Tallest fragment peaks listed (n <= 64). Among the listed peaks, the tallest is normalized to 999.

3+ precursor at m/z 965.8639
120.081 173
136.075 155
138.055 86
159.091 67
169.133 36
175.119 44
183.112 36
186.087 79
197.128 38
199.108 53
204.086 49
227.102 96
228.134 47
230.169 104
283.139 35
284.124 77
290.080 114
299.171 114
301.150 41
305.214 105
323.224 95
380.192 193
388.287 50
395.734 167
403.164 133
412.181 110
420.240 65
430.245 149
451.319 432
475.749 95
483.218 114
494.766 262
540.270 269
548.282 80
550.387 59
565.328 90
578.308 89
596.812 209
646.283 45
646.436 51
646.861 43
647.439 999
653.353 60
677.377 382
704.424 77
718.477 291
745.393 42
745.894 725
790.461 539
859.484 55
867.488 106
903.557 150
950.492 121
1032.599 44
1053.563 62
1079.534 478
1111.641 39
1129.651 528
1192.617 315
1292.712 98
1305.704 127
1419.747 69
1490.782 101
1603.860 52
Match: [+304.2071]-DGTVLC[+57.0215]ELINALYPEGQAPVK[+304.2071]
Est. probability: 99%
Precursor error: -0.3 ppm
Intensity explained: 66%
Species: Homo sapiens
Measured neutral mass: 2894.570 Da
Explained peaks: 451.319: y1 +K[+304.2071]; 550.387: y2 +V; 647.439: y3 +P; 718.477: y4 +A; 903.557: y6 +GQ; 1032.599: y7 +E; 1129.651: y8 +P; 565.328: y8(2+); 1292.712: y9 +Y; 646.861: y9(2+); 1053.563: y16(2+); 420.240: b1 +[+304.2071]-D; 578.308: b3 +GT; 677.377: b4 +V; 790.461: b5 +L; 950.492: b6 +C[+57.0215]; 1079.534: b7 +E; 1192.617: b8 +L; 1305.704: b9 +I; 1419.747: b10 +N; 1490.782: b11 +A; 1603.860: b12 +L; 1111.641: y8-H2O; 169.133: int. PV-CO; 186.087: int. NA; 197.128: int. PV; 199.108: int. PE-CO; 227.102: int. PE; 228.134: int. IN; 284.124: int. PEG; 290.080: int. C[+57.0215]E; 299.171: int. INA; 403.164: int. LC[+57.0215]E; 412.181: int. PEGQ; 483.218: int. PEGQA; 136.075: immonium Y; 305.214: cleaved tag

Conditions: Biological source: Homo sapiens. Proteins were cut into peptides with trypsin. Instrument used: Orbitrap Exploris 480. Fragmentation used: HCD.